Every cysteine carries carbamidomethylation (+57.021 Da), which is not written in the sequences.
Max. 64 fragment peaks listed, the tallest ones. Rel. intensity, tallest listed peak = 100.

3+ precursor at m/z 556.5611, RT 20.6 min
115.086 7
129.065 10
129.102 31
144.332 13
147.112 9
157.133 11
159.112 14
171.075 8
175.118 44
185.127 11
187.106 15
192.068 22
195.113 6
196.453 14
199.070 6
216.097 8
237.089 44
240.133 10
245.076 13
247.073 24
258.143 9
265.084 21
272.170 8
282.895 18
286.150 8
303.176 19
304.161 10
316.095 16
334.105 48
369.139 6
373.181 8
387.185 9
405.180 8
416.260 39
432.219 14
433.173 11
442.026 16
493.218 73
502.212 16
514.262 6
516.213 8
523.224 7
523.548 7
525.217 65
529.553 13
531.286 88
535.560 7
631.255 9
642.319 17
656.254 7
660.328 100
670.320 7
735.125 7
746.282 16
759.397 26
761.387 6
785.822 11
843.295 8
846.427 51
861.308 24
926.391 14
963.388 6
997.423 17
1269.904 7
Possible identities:
- KEEDEDDM(ox)EDLQR (firm, 99%)
Mods: oxidation on M8; Calculated monoisotopic mass: 1666.6628 Da; Precursor mass error: -0.8 ppm; Backbone bonds with an ion: 11 of 12; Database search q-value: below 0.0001; Source protein: Charged multivesicular body protein 4Bb (LOC115585719, A0A671VWL8); Taxon: Sparus aurata; Order taken from the database: K1-E2
Marked peaks: 175.118 y1, 240.133 b2-H2O, 258.143 b2, 286.150 y2-NH3, 303.176 y2, 387.185 b3, 416.260 y3, 502.212 b4, 514.262 y4-NH3, 531.286 y4, 631.255 b5, 642.319 y5-H2O, 660.328 y5, 746.282 b6, 843.295 b7-H2O, 861.308 b7

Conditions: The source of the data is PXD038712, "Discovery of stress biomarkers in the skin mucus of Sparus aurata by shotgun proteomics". This sample is of Sparus aurata origin. Gilthead seabream were exposed to mild and more intense levels of different stressors (overcrowding, repeated net-handling, hypoxia) in triplicate tanks, with four fish per tank sampled. Skin mucus proteomes were profiled by shotgun proteomics to find minimally invasive stress biomarkers and stress-related pathway changes. The sample: material: skin mucus; treatment: hypoxia. Proteolysis: trypsin. Instrument: Q Exactive.